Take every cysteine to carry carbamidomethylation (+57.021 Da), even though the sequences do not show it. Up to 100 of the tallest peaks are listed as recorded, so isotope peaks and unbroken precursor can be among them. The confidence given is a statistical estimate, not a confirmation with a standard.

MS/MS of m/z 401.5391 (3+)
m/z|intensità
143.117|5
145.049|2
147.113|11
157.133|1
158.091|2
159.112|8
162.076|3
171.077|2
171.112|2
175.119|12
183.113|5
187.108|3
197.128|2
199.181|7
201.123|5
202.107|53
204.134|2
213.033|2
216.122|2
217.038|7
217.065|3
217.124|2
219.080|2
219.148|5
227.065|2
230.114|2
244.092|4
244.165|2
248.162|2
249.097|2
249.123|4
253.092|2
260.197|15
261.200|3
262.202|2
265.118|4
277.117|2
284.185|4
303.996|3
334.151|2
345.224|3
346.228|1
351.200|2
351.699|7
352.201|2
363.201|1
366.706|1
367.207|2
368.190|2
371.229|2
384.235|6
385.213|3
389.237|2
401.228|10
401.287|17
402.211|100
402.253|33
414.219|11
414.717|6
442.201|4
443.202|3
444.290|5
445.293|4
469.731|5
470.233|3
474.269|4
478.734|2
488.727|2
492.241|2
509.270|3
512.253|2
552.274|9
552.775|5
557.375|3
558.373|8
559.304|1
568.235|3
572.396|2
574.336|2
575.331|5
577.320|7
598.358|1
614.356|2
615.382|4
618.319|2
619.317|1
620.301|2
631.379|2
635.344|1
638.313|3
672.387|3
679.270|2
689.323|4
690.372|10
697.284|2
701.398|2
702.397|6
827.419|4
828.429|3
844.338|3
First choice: VFEHDSVELK 0.99
Chemical formula: C54H83N13O18; Explained intensity: 19%; Bonds covered: 8 of 9; Order taken from the database: S6-V7
Fragment assignments: 260.197 (y2) | 147.113 (y1) | 414.219 (y7++) | 690.372 (y6) | 552.274 (y9++) | 414.717 (y7++ isotope) | 469.731 (y8-H2O++) | 552.775 (y9++ isotope) | 575.331 (y5) | 219.148 (a2) | 827.419 (y7) | 261.200 (y2 isotope) | 828.429 (y7 isotope) | 470.233 (y8-H2O++ isotope) | 478.734 (y8++) | 389.237 (y3) | 697.284 (b6-H2O) | 371.229 (y3-H2O)

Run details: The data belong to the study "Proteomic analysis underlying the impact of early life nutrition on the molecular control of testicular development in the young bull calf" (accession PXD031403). The sample was sourced from Bos taurus. Sample details: material: testes parenchyma. For digestion, trypsin was used. Recorded with HCD fragmentation (instrument: Q Exactive).